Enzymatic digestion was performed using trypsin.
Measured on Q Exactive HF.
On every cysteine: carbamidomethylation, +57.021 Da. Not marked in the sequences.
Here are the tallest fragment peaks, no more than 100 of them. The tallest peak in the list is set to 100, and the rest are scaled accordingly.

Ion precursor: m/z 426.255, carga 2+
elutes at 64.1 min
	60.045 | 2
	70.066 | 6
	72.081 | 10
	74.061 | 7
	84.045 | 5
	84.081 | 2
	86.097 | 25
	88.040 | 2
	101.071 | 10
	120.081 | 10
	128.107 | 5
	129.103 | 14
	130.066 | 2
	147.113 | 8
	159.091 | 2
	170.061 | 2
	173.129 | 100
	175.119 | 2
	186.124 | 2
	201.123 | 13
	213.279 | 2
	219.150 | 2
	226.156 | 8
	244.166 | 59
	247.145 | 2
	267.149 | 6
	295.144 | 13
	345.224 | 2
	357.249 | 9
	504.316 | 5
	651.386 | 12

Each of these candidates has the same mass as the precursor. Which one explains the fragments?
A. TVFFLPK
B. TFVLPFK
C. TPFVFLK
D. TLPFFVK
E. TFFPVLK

Option A, TVFFLPK. Matched b and y ions per candidate: 6 for A, 2 for B, 1 for C, 1 for D and 1 for E.

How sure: high, 99%
Fragment ions: {"imm. P": 70.066, "imm. V": 72.081, "a1": 74.061, "imm. K-NH3": 84.081, "imm. L/I": 86.097, "imm. F": 120.081, "y1-H2O": 129.103, "y1": 147.113, "a2": 173.129, "b2": 201.123, "int(VF-CO)": 219.150, "y2-H2O": 226.156, "y2": 244.166, "int(VF)": 247.145, "int(FF-CO)": 267.149, "int(FF)": 295.144, "y3": 357.249, "y4": 504.316, "y5": 651.386}